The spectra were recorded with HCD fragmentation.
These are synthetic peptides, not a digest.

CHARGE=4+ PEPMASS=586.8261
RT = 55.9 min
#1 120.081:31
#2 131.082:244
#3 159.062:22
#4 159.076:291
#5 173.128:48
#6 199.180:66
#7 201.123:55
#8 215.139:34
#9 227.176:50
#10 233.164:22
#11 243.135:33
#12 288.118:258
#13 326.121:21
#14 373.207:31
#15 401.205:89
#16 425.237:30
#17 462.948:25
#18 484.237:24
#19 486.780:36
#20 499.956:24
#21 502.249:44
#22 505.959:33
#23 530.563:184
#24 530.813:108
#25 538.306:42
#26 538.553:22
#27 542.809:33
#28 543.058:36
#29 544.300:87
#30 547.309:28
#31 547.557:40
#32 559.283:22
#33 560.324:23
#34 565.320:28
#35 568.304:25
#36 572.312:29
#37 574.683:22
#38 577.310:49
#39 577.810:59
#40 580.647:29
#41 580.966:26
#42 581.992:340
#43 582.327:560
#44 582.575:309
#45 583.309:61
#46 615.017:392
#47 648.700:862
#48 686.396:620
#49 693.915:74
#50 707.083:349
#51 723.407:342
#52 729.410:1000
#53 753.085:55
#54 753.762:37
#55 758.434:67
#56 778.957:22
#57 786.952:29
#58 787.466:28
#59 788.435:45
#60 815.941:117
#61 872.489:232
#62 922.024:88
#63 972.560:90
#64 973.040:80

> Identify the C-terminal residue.
K, that is, lysine.

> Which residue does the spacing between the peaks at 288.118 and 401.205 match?
The gap equals 113.087 and corresponds to leucine or isoleucine (L/I), which has a residue mass of 113.084.

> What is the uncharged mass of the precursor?
Using (m/z − 1.00728) × 4, the mass is 2343.275 Da.

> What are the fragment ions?
m/z 120.081: immonium F
m/z 131.082: a2
m/z 159.076: b2
m/z 173.128: int. TV-CO
m/z 201.123: int. TV
m/z 215.139: int. LT
m/z 243.135: int. EL
m/z 288.118: b3
m/z 373.207: a4
m/z 401.205: b4
m/z 462.948: y12+++
m/z 484.237: b5-H2O
m/z 502.249: b5
m/z 505.959: y13+++
m/z 544.300: y14+++
m/z 547.309: y19++++
m/z 547.557: y19++++ iso1
m/z 581.992: y15+++
m/z 582.327: prec-H2O++++
m/z 582.575: prec-NH3++++
m/z 583.309: b6-H2O
m/z 615.017: y16+++
m/z 648.700: y17+++
m/z 686.396: y18+++
m/z 693.915: y12++
m/z 729.410: y19+++
m/z 753.085: y20+++
m/z 758.434: y13++
m/z 788.435: y7
m/z 815.941: y14++
m/z 872.489: y15++
m/z 922.024: y16++

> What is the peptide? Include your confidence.
  SAELTVLDEPLKFLGEMKPVK: near certain